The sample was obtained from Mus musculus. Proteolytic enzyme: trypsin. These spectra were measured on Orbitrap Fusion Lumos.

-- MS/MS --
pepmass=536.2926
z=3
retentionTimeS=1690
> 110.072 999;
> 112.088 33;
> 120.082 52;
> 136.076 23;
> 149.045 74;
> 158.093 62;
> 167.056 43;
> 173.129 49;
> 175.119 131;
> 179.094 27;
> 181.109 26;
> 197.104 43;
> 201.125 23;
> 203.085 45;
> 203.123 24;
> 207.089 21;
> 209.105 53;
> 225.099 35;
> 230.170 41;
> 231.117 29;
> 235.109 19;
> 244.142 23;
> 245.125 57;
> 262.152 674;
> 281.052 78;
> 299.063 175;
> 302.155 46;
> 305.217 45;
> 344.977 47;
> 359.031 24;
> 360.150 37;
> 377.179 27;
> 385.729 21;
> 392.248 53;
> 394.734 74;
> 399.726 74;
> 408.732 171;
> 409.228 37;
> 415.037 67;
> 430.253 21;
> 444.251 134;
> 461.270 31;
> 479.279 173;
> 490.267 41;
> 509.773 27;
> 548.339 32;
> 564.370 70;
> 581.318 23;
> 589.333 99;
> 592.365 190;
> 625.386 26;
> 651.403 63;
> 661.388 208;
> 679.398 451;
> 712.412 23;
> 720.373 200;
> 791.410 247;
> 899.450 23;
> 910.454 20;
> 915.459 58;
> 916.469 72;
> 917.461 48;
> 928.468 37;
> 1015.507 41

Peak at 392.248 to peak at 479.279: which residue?
The distance between the peaks is 87.031, which fits the residue mass of serine (S), 87.032.

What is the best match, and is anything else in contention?
1. (+304.21)-SSLSHAMVIDSR	very strong, 99%

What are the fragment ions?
[(110.072, "Imm-H"), (112.088, "Imm-R-NH3"), (158.093, "y1-NH3"), (173.129, "internal-SL-CO"), (175.119, "y1"), (181.109, "internal-HA-CO"), (197.104, "internal-SH-CO"), (201.125, "internal-SL"), (203.085, "internal-AM"), (203.123, "internal-MV-CO"), (207.089, "internal-SH-H2O"), (209.105, "internal-HA"), (225.099, "internal-SH"), (231.117, "internal-MV"), (244.142, "y2-H2O"), (245.125, "y2-NH3"), (262.152, "y2"), (302.155, "internal-AMV"), (305.217, "tag ion"), (360.150, "y3-NH3"), (377.179, "y3"), (392.248, "b1"), (399.726, "b5-H2O++"), (408.732, "b5++"), (444.251, "b6++"), (461.270, "b2-H2O"), (479.279, "b2"), (490.267, "y4"), (509.773, "b7++"), (564.370, "a3"), (589.333, "y5"), (592.365, "b3"), (651.403, "a4"), (661.388, "b4-H2O"), (679.398, "b4"), (720.373, "y6"), (791.410, "y7"), (910.454, "y8-H2O"), (928.468, "y8"), (1015.507, "y9")]